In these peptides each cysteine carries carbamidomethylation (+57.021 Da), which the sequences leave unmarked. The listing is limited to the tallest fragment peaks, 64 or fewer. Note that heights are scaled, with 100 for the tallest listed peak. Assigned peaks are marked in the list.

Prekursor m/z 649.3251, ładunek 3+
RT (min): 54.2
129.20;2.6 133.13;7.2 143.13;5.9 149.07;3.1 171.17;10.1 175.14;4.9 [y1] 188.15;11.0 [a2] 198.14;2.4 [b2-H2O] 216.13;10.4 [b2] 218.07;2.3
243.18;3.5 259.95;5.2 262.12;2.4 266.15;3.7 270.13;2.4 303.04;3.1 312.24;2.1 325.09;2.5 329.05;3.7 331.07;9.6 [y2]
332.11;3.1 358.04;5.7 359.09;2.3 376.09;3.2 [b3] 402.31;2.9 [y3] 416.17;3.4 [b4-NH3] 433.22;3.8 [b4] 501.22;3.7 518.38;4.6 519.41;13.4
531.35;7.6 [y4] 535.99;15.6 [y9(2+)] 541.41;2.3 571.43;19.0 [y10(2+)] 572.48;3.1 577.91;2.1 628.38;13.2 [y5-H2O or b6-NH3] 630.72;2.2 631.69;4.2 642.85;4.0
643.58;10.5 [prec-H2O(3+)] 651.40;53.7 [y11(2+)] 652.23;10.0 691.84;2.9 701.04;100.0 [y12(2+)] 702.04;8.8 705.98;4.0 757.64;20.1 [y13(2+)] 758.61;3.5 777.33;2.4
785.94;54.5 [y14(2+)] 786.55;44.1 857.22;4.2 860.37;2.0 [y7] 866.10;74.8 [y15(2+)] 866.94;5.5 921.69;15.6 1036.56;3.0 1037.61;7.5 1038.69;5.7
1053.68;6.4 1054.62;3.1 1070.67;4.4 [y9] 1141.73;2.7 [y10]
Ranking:
#1 NTCGIVCAPITLDEARR [secure, 99%]
Mods: only the fixed ones
Chemical formula: C79H136N26O27S2
Calculated monoisotopic mass: 1944.9510 Da
Mass error: +1.3 ppm
Bond coverage: 12 of 16

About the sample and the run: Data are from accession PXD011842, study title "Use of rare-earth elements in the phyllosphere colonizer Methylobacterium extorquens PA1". Taxonomy: Methylorubrum extorquens PA1. Conditions of this sample: strain: PA1; material: bacterial cells. Cleavage enzyme: trypsin. The spectra come from Orbitrap Fusion, and fragmentation was by HCD. The fragment scans are low resolution (about ±0.5 m/z).